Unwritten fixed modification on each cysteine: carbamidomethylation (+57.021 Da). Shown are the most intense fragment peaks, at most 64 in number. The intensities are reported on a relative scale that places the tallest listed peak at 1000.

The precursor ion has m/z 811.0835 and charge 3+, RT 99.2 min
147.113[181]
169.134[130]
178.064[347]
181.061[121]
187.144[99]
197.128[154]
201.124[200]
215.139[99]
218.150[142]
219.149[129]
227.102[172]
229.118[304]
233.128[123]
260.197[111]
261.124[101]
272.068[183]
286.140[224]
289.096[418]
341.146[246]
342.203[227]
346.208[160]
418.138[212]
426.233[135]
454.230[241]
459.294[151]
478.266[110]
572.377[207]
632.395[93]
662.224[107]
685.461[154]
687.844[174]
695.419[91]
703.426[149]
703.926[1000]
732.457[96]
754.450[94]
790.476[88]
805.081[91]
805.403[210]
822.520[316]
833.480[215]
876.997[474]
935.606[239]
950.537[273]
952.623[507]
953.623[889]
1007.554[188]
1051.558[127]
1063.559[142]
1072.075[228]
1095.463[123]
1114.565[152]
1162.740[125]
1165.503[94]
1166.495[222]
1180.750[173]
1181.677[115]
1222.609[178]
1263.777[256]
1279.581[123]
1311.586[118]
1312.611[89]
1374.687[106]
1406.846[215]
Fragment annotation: 147.113 -> y1 +K, 218.150 -> y2 +A, 346.208 -> y3 +Q, 459.294 -> y4 +I, 572.377 -> y5 +L, 685.461 -> y6 +I, 822.520 -> y7 +H, 935.606 -> y8 +L, 1162.740 -> y10 +NL, 1263.777 -> y11 +T, 632.395 -> y11^2, 732.457 -> y13^2 +SI, 833.480 -> y15^2 +SD, 876.997 -> y16^2 +S, 950.537 -> y17^2 +F, 1007.554 -> y18^2 +N, 1072.075 -> y19^2 +E, 289.096 -> b2 +CQ, 418.138 -> b3 +E, 201.124 -> y2-17, 1063.559 -> y19-17^2, 272.068 -> b2-17, 662.224 -> b5-17, 805.081 -> parent-18^3, 805.403 -> parent-17^3
First choice: CQENFSSDSITNLLHILIQAK
Posterior probability: 99%
Modified residues: only the fixed ones; Precursor error: +3.0 ppm; Share of listed intensity explained: 39%; Cleavages seen: 16 of 20; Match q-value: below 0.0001; Residues the ladder does not order: C1-Q2, S7-D8, S9-I10, N12-L13

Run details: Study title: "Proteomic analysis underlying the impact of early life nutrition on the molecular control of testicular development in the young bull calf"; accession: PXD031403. The specimen is from Bos taurus. For digestion, trypsin was used. Instrument: Q Exactive, HCD.